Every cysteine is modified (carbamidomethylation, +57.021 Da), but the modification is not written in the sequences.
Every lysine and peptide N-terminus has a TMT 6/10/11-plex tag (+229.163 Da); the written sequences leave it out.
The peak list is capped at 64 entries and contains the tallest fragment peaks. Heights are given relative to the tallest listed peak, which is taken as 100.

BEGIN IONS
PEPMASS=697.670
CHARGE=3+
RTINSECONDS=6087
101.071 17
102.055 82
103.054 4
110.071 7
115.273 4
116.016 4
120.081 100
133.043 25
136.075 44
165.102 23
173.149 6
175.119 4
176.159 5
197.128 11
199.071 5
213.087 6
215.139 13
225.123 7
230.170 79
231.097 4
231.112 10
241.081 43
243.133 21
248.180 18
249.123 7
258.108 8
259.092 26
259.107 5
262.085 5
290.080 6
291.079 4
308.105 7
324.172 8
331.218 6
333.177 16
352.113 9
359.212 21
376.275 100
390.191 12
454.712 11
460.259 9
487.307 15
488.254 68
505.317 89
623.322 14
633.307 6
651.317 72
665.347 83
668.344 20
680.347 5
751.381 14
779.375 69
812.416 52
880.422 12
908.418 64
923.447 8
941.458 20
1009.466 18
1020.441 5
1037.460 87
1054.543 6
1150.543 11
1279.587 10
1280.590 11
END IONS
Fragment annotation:
* 376.28 = y1 +K
* 505.32 = y2 +E
* 665.35 = y3 +C
* 333.18 = y3++
* 812.42 = y4 +F
* 941.46 = y5 +E
* 1054.54 = y6 +L
* 359.21 = b1 +E
* 488.25 = b2 +E
* 651.32 = b3 +Y
* 779.38 = b4 +Q
* 908.42 = b5 +E
* 1037.46 = b6 +E
* 1150.54 = b7 +L
* 1279.59 = b8 +E
* 487.31 = y2-H2O
* 324.17 = y3-H2O++
* 923.45 = y5-H2O
* 633.31 = b3-H2O
* 1020.44 = b6-NH3
* 331.22 = a1
* 460.26 = a2
* 623.32 = a3
* 751.38 = a4
* 880.42 = a5
* 1009.47 = a6
* 215.14 = internal-EL-CO
* 225.12 = internal-EL-H2O
* 231.10 = internal-EE-CO
* 241.08 = internal-EE-H2O
* 243.13 = internal-EL
* 258.11 = internal-QE
* 259.09 = internal-EE
* 262.09 = internal-CE-CO
* 290.08 = internal-CE
* 308.11 = internal-FC
* 101.07 = imm Q
* 102.06 = imm E
* 120.08 = imm F
* 133.04 = imm C(cam)
* 136.08 = imm Y
* 230.17 = cleaved tag
* 1280.59 = b8 isotope
Proposed sequence: EEYQEELEFCEK - confident
Molecular formula: C86[13C]8H141N17[15N]2O32S
Cleavages seen: 11 of 11
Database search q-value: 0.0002
Species: Mus musculus
Measured neutral mass: 2089.988 Da

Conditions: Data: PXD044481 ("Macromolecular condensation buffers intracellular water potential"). Organism of origin: Mus musculus. Primary mouse lung fibroblasts were adapted for two weeks to different temperatures and medium osmolarities to study proteome and phosphoproteome adaptation to changes in water potential. Ten samples (five conditions in duplicate) were TMT-labelled, pooled and fractionated. Recorded for this sample: material: primary lung fibroblasts; tmt channels: control, hypoosmotic, hyperosmotic, low temperature, high temperature (duplicates) mixed in one run. The protein sample was treated with trypsin for digestion. Fragmentation: HCD; instrument: Q Exactive.